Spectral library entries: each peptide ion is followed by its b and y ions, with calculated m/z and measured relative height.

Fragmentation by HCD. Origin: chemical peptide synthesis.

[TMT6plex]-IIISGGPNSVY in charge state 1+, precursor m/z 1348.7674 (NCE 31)
BEGIN PEAKS
343.2543/58 (b1),
456.3383/100 (b2),
569.4224/83 (b3),
579.2773/6 (y5),
636.2988/1 (y6),
656.4544/52 (b4),
713.4759/32 (b5),
770.4974/47 (b6),
780.3522/2 (y8),
867.5501/1 (b7),
893.4363/2 (y9),
981.5930/17 (b8),
1006.5204/1 (y10),
1068.6251/30 (b9),
1167.6935/20 (b10)
END PEAKS

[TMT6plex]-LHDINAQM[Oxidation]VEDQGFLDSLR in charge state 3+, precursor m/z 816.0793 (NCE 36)
BEGIN PEAKS
175.1190/18 (y1),
240.6602/8 (b2++),
288.2030/5 (y2),
298.1737/39 (b3++),
343.2543/13 (b1),
354.7157/19 (b4++),
375.2350/57 (y3),
411.7372/100 (b5++),
447.2558/90 (b6++),
480.3132/16 (b2),
490.2620/20 (y4),
511.2850/83 (b7++),
584.8027/52 (b8++),
595.3401/76 (b3),
603.3461/22 (y5),
634.3370/3 (b9++),
698.8583/2 (b10++),
708.4242/33 (b4),
750.4145/15 (y6),
756.3717/1 (b11++),
807.4359/58 (y7),
822.4671/45 (b5),
848.9117/1 (b13++),
893.5042/39 (b6),
935.4945/43 (y8),
1021.5628/25 (b7),
1050.5215/50 (y9),
1168.5983/5 (b8),
1179.5641/60 (y10),
1278.6324/32 (y11),
1425.6678/5 (y12)
END PEAKS

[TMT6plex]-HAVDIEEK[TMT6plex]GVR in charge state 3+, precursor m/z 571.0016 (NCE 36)
BEGIN PEAKS
175.1190/59 (y1),
184.1182/3 (b1++),
326.6844/13 (b4++),
331.2088/4 (y3),
344.7370/14 (y4++),
367.2291/16 (b1),
409.2583/17 (y5++),
438.2662/13 (b2),
447.7478/3 (b6++),
530.3217/100 (y7++),
537.3347/8 (b3),
587.8351/5 (y8++),
637.3693/13 (y9++),
652.3616/64 (b4),
672.8879/23 (y10++),
690.8980/6 (b8++),
719.4088/15 (b9++),
765.4457/5 (b5),
768.9429/21 (b10++),
894.4882/7 (b6),
1023.5308/5 (b7),
1174.6630/6 (y8),
1273.7313/4 (y9),
1344.7684/6 (y10)
END PEAKS

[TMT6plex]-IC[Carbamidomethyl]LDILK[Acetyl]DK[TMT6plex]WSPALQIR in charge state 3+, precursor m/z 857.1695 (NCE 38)
BEGIN PEAKS
175.1190/31 (y1),
288.2030/5 (y2),
343.2543/30 (b1),
416.2616/6 (y3),
503.2849/16 (b2),
529.3456/4 (y4),
616.3690/7 (b3),
664.4060/100 (y9++),
697.4355/21 (y6),
721.9195/6 (y10++),
731.3959/49 (b4),
784.4676/25 (y7),
800.4808/24 (b9++),
806.9723/13 (y11++),
844.4800/18 (b5),
863.5143/14 (y12++),
893.5205/10 (b10++),
920.0563/28 (y13++),
937.0365/22 (b11++),
957.5640/14 (b6),
970.5469/16 (y8),
977.5698/5 (y14++),
1021.0815/12 (b13++),
1034.1118/7 (y15++),
1077.6235/8 (b14++),
1114.1272/26 (y16++),
1127.6696/8 (b7),
1141.6528/6 (b15++),
1198.1948/12 (b16++),
1242.6965/21 (b8),
1327.8048/4 (y9),
1442.8317/5 (y10)
END PEAKS

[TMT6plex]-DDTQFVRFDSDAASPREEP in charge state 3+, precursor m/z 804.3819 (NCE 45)
BEGIN PEAKS
116.0706/45 (y1),
345.1971/29 (b1),
460.2241/73 (b2),
530.2569/10 (y4),
546.2878/15 (b7++),
561.2718/39 (b3),
627.3097/25 (y5),
677.3354/11 (b9++),
689.3303/100 (b4),
714.3417/17 (y6),
778.3649/79 (b11++),
785.3788/12 (y7),
813.8835/16 (b12++),
836.3987/69 (b5),
849.4020/16 (b13++),
856.4159/63 (y8),
892.9181/9 (b14++),
935.4672/23 (b6),
976.4609/9 (y17++),
1058.4749/28 (y10),
1173.5018/11 (y11),
1320.5702/10 (y12)
END PEAKS